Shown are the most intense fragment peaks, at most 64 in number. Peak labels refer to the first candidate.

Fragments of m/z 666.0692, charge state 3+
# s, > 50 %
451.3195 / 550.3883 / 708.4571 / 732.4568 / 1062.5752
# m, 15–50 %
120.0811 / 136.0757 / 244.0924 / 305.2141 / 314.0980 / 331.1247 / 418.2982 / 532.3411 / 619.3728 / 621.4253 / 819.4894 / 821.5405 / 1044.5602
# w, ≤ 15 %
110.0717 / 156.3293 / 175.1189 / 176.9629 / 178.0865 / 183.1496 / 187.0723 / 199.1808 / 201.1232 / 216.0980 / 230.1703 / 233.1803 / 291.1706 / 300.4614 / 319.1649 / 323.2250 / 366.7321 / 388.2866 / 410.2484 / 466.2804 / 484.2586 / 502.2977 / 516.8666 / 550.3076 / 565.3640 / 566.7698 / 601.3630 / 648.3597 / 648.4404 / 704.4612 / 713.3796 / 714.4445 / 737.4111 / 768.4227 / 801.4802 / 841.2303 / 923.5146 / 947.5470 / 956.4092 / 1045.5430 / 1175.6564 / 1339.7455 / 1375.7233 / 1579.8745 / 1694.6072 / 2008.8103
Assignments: 451.3195 [y1 +K[+304.2071]], 550.3883 [y2 +V], 621.4253 [y3 +A], 708.4571 [y4 +S], 821.5405 [y5 +L], 418.2982 [b1 +[+304.2071]-L], 532.3411 [b2 +N], 619.3728 [b3 +S], 732.4568 [b4 +L], 819.4894 [b5 +S], 947.5470 [b6 +Q], 1062.5752 [b7 +D], 1175.6564 [b8 +L], 601.3630 [b3-H2O], 714.4445 [b4-H2O], 801.4802 [b5-H2O], 1044.5602 [b7-H2O], 1045.5430 [b7-NH3], 704.4612 [a4], 201.1232 [SL internal], 216.0980 [SQ internal], 244.0924 [QD internal], 331.1247 [SQD internal], 305.2141 [tag ion]
Peptide call: [+304.2071]-LNSLSQDLLSAVK[+304.2071]
Reliability: 99%
Formula: C76[13C]14H156N18[15N]4O27
Intensity explained: 72%
Cleavages seen: 12 of 12
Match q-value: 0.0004
Neutral mass: 1995.186 Da
Order not fixed by the main ion series: none

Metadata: Species of origin: Python bivittatus. The sample: material: heart ventricle tissue; mixed: pooled feeding timepoints (TMT multiplex). The proteins had been digested by trypsin. The mass spectrometer was Q Exactive HF-X. Where isotope peaks gave a fragment's charge, it was converted to its singly charged m/z.